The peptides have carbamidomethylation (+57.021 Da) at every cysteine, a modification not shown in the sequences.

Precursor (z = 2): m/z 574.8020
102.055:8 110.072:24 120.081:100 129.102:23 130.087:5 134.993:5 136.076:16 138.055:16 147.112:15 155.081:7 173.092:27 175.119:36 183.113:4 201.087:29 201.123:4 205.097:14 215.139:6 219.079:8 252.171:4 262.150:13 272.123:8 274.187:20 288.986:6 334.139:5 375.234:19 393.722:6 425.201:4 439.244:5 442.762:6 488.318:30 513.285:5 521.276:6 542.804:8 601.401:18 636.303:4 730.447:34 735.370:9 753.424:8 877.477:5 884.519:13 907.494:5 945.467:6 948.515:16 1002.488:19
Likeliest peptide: AEAM[Oxidation]EILLSR - 99%
Modified residues: oxidation on M4
Calculated monoisotopic mass: 1147.5907 Da
Error: -1.1 ppm
Matched intensity: 43%
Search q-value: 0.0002
Source protein: Spermatogenesis-associated serine-rich protein 2 (Spats2, Q8K1N4)
Location: 297-306
Protein's organism: Mus musculus
Peak labels: 102.055 = imm. E, 173.092 = a2, 175.119 = y1, 201.087 = b2, 262.150 = y2, 272.123 = b3, 375.234 = y3, 439.244 = y7^2, 488.318 = y4, 542.804 = precursor-CH4SO^2, 601.401 = y5, 730.447 = y6, 877.477 = y7, 884.519 = y8-CH4SO, 948.515 = y8

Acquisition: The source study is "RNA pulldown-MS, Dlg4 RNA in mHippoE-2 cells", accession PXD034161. Organism(s): Mus musculus. The study seeks RNA-binding proteins that prefer m6A-modified RNA, using a biotinylated RNA bait from a known m6A site in the Dlg4 (PSD-95) mRNA 3'-UTR. Lysates of a mouse hippocampal cell line were pulled down with m6A-RNA, unmodified A-RNA or no RNA, and the eluates were compared by proteomics. Conditions of this sample: strain: mHippoE-2; material: hippocampal cell line lysate; extract: RNA pulldown, streptavidin-agarose, biotin elution. Digestion: trypsin. Source instrument: Q Exactive HF.